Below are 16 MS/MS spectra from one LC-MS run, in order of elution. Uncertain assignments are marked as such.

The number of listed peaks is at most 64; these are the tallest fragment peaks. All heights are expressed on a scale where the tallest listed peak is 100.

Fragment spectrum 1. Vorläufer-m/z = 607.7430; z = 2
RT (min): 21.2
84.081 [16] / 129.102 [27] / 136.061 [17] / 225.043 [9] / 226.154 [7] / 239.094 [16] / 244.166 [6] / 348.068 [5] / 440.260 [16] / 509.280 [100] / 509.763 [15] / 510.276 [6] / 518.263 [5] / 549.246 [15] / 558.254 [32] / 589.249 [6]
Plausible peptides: unidentified
Observed mass: 1213.471 Da

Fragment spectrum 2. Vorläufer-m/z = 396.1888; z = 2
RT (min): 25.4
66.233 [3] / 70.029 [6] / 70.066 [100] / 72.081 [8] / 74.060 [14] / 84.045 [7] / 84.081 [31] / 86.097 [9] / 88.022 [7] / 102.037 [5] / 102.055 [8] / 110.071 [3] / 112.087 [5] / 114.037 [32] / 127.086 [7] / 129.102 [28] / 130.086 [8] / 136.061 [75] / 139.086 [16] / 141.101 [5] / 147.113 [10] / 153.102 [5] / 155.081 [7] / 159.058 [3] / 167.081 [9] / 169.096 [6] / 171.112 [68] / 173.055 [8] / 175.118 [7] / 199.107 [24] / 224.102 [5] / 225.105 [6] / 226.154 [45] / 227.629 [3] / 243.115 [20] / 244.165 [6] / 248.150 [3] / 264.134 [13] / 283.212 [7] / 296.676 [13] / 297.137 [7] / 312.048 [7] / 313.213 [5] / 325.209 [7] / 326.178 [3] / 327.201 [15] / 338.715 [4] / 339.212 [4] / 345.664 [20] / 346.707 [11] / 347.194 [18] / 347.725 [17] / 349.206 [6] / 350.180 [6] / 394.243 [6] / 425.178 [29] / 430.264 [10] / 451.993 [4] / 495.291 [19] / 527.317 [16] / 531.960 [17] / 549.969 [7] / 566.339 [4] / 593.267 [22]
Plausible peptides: none found
Observed mass: 790.363 Da

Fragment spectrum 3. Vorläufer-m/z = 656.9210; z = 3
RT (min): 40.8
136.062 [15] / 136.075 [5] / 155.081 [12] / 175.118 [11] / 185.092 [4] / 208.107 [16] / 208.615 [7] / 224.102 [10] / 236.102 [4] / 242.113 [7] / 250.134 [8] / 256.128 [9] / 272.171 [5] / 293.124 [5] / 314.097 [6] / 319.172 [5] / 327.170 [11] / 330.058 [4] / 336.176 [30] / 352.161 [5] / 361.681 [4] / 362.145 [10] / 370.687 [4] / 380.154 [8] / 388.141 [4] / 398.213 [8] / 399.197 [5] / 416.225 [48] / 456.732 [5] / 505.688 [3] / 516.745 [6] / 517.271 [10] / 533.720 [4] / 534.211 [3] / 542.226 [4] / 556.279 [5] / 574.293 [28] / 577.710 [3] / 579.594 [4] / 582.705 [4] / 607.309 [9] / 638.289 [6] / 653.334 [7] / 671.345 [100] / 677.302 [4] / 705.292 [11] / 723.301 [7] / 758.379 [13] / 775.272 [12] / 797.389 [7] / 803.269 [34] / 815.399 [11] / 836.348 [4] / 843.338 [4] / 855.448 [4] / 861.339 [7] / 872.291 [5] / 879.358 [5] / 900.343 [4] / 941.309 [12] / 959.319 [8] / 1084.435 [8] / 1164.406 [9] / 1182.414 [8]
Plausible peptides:
  SGDRS(ph)GYSS(ph)PGSPGTPGSR (unlikely, 30%)
  S(ph)GDRSGYSS(ph)PGSPGTPGSR (unlikely, 20%)
  SGDRS(ph)GYS(ph)SPGSPGTPGSR (unlikely, 20%)
  S(ph)GDRSGYS(ph)SPGSPGTPGSR (unlikely, 20%)
Positional isomers that this scan does not fully resolve.
Observed mass: 1967.741 Da
Assigned peaks under the best match:
  136.075 Imm-Y
  155.081 PG internal
  175.118 y1
  185.092 SP internal
  208.615 y4^2
  224.102 PGS-18 internal
  242.113 PGS internal
  250.134 y5-18^2
  256.128 PGT internal
  319.172 y3
  327.170 y7-18^2
  336.176 y7^2
  370.687 y8-18^2
  398.213 y4-18
  399.197 y4-17
  416.225 y4
  456.732 y10^2
  517.271 y5
  542.226 b6-98
  556.279 y6-18
  574.293 y6
  653.334 y7-18
  671.345 y7
  705.292 b7-98
  758.379 y8
  775.272 a7
  797.389 y9-18
  803.269 b7
  815.399 y9
  872.291 b8-18
  959.319 b9-98

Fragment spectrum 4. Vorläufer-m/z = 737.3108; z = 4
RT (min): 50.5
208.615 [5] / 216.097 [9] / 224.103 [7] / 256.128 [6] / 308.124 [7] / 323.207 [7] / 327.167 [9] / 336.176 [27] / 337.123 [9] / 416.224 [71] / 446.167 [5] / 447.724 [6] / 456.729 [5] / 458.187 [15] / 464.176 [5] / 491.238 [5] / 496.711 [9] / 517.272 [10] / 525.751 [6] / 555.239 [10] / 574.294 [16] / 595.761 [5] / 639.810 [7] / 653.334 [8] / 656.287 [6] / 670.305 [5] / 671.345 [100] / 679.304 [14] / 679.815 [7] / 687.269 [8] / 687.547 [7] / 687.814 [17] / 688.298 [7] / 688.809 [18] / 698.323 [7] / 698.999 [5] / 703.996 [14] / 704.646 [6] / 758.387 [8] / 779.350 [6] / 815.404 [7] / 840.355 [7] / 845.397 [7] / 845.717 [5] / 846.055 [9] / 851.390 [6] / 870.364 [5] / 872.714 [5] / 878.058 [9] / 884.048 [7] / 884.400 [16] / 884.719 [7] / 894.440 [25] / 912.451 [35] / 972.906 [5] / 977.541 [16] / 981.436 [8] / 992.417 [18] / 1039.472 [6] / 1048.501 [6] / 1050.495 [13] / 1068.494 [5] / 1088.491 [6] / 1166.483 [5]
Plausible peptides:
  TPPSSGEPPKS(ph)GDRSGYSS(ph)PGSPGTPGSR (unlikely, 30%)
  TPPSSGEPPKSGDRS(ph)GYSS(ph)PGSPGTPGSR (unlikely, 25%)
  T(ph)PPSSGEPPKSGDRSGYSS(ph)PGSPGTPGSR (unlikely, 10%)
  something else (unlikely, 35%)
Positional isomers that this scan does not fully resolve.
Observed mass: 2945.214 Da
Assigned peaks under the best match:
  208.615 y4^2
  256.128 PGT internal
  308.124 SGY internal
  323.207 PPK internal
  327.167 y7-18^2
  336.176 y7^2
  416.224 y4
  447.724 y10-18^2
  456.729 y10^2
  458.187 PSSGE internal
  491.238 y11-98^2
  517.272 y5
  555.239 PPSSGE internal
  574.294 y6
  653.334 y7-18
  656.287 b7
  671.345 y7
  815.404 y9
  894.440 y10-18
  912.451 y10
  1166.483 y12

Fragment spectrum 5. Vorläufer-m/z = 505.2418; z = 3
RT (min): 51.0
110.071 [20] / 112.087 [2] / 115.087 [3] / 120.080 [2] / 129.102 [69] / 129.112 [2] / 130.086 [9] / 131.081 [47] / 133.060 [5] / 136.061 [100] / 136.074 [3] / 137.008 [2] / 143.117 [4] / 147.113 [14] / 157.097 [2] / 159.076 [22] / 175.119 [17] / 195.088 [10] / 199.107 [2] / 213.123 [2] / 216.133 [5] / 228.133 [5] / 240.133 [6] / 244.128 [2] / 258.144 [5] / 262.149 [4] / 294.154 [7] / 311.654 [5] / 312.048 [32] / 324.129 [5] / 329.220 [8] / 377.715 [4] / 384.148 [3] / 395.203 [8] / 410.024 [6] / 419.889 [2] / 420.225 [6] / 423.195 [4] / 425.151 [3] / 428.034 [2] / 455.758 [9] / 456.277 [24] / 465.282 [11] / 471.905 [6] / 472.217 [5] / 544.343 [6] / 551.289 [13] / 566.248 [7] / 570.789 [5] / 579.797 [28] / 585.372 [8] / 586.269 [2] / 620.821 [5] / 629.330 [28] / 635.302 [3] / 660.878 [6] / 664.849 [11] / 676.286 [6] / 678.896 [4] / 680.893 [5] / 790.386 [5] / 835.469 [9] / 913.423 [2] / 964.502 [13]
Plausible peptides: none found
Observed mass: 1512.704 Da

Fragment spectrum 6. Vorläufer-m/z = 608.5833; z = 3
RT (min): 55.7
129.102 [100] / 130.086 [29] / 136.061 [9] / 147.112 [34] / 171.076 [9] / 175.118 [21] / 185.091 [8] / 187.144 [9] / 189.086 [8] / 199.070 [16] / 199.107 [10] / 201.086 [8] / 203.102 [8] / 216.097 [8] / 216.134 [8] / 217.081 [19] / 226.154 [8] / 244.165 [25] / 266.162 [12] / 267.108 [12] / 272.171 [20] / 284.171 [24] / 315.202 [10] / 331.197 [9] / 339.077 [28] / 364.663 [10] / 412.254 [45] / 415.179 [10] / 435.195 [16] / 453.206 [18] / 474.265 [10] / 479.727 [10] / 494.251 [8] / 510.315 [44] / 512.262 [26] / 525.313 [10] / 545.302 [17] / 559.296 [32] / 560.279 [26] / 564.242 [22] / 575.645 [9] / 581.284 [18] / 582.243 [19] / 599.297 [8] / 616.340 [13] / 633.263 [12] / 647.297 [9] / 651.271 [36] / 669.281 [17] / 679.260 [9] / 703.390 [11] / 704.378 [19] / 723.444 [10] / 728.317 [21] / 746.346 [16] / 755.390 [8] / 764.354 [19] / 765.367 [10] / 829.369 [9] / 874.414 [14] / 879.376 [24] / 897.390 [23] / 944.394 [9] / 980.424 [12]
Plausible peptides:
  ESVHESIDTM(ox)S(ph)PMHK (confident, 99%)
Observed mass: 1822.728 Da
Residues the ladder does not order: E1-S2, V3-H4, E5-S6, I7-D8, T9-M10, P12-M13
Assigned peaks:
  129.102 y1-18
  130.086 y1-17
  147.112 y1
  189.086 a2
  199.070 b2-18
  217.081 b2
  266.162 y2-18
  284.171 y2
  364.663 y6-98^2
  435.195 b4-18
  453.206 b4
  494.251 y4-18
  512.262 y4
  564.242 b5-18
  581.284 y5-98
  651.271 b6-18
  669.281 b6
  679.260 y5
  728.317 y6-98
  764.354 b7-18
  829.369 y7-98
  879.376 b8-18
  897.390 b8
  944.394 y8-98
  980.424 b9-18

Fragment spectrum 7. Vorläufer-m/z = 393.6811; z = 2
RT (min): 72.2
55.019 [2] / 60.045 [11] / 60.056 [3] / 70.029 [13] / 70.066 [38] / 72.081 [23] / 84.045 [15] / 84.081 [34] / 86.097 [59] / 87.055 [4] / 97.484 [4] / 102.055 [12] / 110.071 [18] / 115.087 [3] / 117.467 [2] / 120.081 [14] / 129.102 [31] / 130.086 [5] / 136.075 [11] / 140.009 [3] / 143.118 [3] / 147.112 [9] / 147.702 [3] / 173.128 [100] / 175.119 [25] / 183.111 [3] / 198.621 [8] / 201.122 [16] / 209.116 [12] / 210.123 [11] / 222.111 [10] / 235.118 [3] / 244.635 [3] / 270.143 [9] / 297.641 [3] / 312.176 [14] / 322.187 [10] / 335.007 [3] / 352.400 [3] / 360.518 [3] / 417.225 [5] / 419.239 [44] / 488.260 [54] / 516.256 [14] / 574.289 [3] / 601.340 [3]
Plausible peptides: no confident match
Observed mass: 785.348 Da

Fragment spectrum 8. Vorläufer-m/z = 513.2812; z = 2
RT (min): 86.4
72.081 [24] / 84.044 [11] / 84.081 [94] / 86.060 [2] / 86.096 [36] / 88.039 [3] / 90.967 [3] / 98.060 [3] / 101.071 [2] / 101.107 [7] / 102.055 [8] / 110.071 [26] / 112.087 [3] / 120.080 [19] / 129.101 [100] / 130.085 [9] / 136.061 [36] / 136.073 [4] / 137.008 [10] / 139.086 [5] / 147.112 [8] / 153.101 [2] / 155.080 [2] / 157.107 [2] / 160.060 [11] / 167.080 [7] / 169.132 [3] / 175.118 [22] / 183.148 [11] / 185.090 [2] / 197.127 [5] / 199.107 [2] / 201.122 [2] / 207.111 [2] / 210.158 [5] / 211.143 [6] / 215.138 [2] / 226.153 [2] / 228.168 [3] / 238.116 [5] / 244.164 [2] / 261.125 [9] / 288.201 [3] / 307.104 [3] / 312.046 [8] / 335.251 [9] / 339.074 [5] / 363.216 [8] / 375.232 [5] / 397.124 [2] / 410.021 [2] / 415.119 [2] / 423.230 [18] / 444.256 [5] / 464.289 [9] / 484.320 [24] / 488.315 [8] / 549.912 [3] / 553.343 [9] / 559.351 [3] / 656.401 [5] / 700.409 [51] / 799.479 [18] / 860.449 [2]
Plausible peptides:
  KVFS(ph)PVIR (probable, 95%)
Observed mass: 1024.548 Da
Residues the ladder does not order: K1-V2, P5-V6
Assigned peaks:
  72.081 Imm-V
  84.081 Imm-K-17
  86.096 Imm-L/I
  101.107 a1
  112.087 Imm-R-17
  120.080 Imm-F
  157.107 y1-18
  175.118 y1
  210.158 b2-18
  211.143 b2-17
  228.168 b2
  288.201 y2
  375.232 b3
  444.256 b4-98
  464.289 parent-98^2
  484.320 y4
  553.343 y5-98
  700.409 y6-98
  799.479 y7-98

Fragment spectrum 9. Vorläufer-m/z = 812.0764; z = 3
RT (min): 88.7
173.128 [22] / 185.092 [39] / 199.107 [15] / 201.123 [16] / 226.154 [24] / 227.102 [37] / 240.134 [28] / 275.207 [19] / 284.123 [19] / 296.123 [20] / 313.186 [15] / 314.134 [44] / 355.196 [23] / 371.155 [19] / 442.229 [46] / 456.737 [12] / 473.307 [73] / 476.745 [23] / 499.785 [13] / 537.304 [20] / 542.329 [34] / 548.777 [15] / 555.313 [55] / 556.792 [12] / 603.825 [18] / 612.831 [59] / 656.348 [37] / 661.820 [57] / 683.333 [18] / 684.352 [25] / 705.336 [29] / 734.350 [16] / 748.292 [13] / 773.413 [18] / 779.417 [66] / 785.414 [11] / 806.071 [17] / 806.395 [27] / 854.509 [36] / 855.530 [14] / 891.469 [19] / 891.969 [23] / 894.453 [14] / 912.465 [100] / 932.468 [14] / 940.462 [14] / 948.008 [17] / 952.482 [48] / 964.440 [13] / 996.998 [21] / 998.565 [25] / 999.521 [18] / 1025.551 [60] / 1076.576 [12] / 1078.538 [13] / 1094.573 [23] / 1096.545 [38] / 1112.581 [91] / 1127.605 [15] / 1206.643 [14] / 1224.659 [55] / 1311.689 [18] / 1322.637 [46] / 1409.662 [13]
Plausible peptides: none found
Observed mass: 2433.207 Da

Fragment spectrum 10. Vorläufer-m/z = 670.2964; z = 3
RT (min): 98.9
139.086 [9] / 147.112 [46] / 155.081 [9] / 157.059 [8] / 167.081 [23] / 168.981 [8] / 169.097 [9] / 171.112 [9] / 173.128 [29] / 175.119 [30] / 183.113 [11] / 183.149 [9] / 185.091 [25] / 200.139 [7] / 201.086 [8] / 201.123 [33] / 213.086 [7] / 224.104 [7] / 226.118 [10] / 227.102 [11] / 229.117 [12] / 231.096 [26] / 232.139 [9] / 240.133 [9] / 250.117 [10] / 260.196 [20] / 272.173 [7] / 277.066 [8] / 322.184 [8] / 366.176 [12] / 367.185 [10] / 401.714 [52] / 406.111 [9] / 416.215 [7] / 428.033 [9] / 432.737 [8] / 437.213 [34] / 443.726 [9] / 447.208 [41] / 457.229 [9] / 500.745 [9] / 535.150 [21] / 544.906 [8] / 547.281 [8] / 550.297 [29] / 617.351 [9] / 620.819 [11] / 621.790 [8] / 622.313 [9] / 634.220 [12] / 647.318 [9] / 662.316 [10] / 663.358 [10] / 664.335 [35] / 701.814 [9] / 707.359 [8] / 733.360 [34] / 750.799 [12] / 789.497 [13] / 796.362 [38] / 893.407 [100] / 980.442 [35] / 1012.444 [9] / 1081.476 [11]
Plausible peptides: unidentified
Observed mass: 2007.867 Da

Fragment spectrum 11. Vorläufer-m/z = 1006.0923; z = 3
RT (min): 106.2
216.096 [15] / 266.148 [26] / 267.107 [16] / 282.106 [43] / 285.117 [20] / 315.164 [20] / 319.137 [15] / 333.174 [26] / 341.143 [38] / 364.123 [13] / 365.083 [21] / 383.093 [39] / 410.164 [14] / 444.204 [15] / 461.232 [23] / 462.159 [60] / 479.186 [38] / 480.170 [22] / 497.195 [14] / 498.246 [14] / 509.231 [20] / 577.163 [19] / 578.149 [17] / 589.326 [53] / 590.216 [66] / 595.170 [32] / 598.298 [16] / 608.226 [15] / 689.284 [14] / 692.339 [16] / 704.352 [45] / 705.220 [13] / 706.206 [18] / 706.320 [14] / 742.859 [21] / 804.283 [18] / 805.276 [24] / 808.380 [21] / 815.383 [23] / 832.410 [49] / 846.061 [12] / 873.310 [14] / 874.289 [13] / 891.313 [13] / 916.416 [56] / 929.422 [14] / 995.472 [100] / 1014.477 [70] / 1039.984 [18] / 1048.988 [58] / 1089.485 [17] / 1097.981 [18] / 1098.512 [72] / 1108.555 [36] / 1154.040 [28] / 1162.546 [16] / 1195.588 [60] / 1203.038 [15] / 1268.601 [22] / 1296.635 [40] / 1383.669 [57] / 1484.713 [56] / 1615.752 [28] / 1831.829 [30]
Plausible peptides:
  QSS(ph)PDQVS(ph)PVSEMTSTSLYQDKQEGK (confident, 98%)
Observed mass: 3015.255 Da
Residues the ladder does not order: Q1-S2, P4-D5, Q6-V7, P9-V10, S11-E12, E24-K26
Assigned peaks:
  216.096 b2
  285.117 b3-98
  315.164 y3-18
  333.174 y3
  341.143 PDQ internal
  364.123 VS(ph)P internal
  365.083 b3-18
  383.093 b3
  444.204 y4-17
  461.232 y4
  497.195 b5-98
  577.163 b5-18
  578.149 b5-17
  589.326 y5
  595.170 b5
  598.298 y10^2
  692.339 y12^2
  704.352 y6
  705.220 b6-18
  706.206 b6-17
  742.859 y13^2
  804.283 b7-18
  805.276 b7-17
  808.380 y14^2
  815.383 y7-17
  832.410 y7
  891.313 b8-98
  916.416 y16^2
  995.472 y8
  1014.477 y18^2
  1048.988 y19-98^2
  1097.981 y19^2
  1098.512 y20-98^2
  1108.555 y9
  1162.546 y21-98^2
  1195.588 y10
  1296.635 y11
  1383.669 y12
  1484.713 y13
  1615.752 y14
  1831.829 y16

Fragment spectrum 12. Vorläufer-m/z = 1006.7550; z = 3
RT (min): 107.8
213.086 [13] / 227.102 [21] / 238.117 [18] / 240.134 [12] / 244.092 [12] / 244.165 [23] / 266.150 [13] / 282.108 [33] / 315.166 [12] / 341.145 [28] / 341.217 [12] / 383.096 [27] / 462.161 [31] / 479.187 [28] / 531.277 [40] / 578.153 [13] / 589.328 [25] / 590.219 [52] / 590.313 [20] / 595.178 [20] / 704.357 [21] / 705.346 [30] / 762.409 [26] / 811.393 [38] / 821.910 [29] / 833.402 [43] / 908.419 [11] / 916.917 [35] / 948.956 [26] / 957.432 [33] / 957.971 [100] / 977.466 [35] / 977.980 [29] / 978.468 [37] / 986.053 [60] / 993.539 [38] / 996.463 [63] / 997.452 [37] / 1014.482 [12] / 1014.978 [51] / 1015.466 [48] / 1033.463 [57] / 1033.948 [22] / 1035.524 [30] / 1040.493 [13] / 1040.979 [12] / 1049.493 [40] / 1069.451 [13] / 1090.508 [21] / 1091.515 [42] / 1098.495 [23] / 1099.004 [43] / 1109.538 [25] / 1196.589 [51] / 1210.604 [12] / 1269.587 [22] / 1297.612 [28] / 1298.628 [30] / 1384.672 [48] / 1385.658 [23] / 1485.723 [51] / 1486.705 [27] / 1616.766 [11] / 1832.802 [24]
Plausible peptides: no confident match
Observed mass: 3017.243 Da

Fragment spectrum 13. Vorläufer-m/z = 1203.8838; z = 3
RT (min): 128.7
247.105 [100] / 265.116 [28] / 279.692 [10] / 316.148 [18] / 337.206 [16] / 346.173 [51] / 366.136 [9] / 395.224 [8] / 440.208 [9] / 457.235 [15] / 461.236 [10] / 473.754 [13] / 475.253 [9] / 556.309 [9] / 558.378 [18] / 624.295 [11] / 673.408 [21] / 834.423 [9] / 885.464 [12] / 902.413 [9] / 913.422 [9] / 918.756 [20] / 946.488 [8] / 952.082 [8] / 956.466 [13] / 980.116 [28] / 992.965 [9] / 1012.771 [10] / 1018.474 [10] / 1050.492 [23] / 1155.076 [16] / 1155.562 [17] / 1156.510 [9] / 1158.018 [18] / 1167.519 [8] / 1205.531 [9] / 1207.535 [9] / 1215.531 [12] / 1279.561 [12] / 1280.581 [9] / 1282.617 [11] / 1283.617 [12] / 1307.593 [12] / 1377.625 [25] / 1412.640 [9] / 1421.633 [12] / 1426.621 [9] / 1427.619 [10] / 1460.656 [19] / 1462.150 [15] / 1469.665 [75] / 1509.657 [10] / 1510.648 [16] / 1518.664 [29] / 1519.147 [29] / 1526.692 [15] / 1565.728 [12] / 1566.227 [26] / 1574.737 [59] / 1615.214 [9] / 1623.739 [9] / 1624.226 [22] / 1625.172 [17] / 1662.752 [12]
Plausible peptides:
  YTVPLPSPVQDSENLS(ph)GESGSFYEGTDDKVRR (unlikely, 30%)
  YTVPLPSPVQDSENLSGESGS(ph)FYEGTDDKVRR (unlikely, 30%)
  YTVPLPSPVQDSENLSGES(ph)GSFYEGTDDKVRR (unlikely, 25%)
  something else (unlikely, 15%)
Positional isomers that this scan does not fully resolve.
Observed mass: 3608.630 Da
Assigned peaks under the best match:
  247.105 b2-18
  265.116 b2
  279.692 y4^2
  337.206 y5^2
  346.173 b3-18
  395.224 PLPS internal
  440.208 PVQD internal
  461.236 b4
  473.754 y8^2
  556.309 b5-18
  558.378 y4
  624.295 PSPVQD internal
  673.408 y5
  946.488 y8
  992.965 y18-98^2
  1158.018 y21-98^2
  1215.531 y22-98^2
  1279.561 y23-98^2
  1377.625 y25-98^2
  1426.621 y25^2
  1469.665 y27-98^2
  1509.657 y27-18^2
  1518.664 y27^2
  1574.737 y29-98^2
  1615.214 y29-17^2
  1623.739 y29^2

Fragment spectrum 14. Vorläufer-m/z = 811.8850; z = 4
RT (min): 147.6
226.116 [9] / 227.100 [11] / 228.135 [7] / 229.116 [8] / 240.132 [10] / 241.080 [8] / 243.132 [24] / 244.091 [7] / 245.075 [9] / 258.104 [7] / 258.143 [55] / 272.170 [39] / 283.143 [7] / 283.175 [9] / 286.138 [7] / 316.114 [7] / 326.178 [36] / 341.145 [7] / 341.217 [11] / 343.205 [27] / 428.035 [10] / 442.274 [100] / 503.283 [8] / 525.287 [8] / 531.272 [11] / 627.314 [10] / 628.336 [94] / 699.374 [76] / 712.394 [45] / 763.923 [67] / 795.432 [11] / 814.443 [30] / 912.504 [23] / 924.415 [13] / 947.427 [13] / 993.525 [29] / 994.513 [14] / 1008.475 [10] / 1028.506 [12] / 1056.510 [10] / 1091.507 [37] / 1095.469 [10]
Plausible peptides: not identified
Observed mass: 3243.511 Da

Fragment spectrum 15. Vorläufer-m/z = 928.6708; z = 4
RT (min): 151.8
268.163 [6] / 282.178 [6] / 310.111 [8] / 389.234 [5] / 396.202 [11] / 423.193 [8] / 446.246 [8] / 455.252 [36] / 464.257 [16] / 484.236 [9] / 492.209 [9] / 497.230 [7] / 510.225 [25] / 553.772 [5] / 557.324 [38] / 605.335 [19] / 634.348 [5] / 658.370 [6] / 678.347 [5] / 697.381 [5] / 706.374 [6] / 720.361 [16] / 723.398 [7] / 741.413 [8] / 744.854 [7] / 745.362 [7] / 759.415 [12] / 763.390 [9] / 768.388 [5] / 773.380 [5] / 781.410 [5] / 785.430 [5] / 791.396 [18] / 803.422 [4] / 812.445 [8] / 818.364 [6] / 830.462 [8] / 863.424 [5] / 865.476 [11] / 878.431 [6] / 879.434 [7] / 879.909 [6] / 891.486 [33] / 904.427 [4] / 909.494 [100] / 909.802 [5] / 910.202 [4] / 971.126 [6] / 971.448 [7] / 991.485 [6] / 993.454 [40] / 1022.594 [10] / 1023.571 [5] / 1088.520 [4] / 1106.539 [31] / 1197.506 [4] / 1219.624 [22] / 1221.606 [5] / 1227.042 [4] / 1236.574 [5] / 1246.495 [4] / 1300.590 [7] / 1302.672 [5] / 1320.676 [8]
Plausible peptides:
  GHDLSPLASDILTNTSGS(ph)MDEGDDYLPATTPALEK (unlikely, 30%)
  GHDLSPLASDILTNTS(ph)GSMDEGDDYLPATTPALEK (unlikely, 30%)
  GHDLSPLASDILTNTSGSMDEGDDY(ph)LPATTPALEK (unlikely, 20%)
  GHDLSPLASDILTNT(ph)SGSMDEGDDYLPATTPALEK (unlikely, 10%)
Positional isomers that this scan does not fully resolve.
Observed mass: 3710.654 Da
Assigned peaks under the best match:
  282.178 PLA internal
  310.111 b3
  389.234 y3
  396.202 b8^2
  423.193 b4
  455.252 y9-18^2
  464.257 y9^2
  484.236 PLASD internal
  497.230 b10^2
  510.225 b5
  553.772 b11^2
  557.324 y5
  658.370 y6
  720.361 b7
  741.413 y7-18
  759.415 y7
  768.388 b15^2
  773.380 b8-18
  791.396 b8
  812.445 y8-18
  830.462 y8
  878.431 b9
  909.494 y9-18
  993.454 b10
  1023.571 y10-17
  1088.520 b11-18
  1106.539 b11
  1219.624 b12
  1246.495 b24-17^2
  1320.676 b13

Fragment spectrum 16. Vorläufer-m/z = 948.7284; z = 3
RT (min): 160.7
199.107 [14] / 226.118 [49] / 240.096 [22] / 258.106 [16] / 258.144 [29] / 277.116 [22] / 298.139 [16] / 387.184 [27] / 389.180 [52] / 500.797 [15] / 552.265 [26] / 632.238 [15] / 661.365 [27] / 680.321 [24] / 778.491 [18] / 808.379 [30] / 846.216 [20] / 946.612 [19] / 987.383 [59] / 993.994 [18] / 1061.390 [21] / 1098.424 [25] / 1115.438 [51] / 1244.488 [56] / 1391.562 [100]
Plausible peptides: no reliable match
Observed mass: 2843.163 Da

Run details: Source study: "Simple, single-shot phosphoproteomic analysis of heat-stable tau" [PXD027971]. Organisms in this study: Macaca mulatta and Rattus norvegicus. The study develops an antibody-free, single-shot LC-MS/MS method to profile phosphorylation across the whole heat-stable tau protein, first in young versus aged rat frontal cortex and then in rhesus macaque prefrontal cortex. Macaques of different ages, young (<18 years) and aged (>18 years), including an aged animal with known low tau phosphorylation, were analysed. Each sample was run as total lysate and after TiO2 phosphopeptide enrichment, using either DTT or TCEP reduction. The sample: material: dorsolateral prefrontal cortex; time: 25.3 years of age; age group: aged; extract: heat-stable fraction, TiO2 phosphopeptide enrichment. Proteolysis: trypsin. Which instrument? Q Exactive.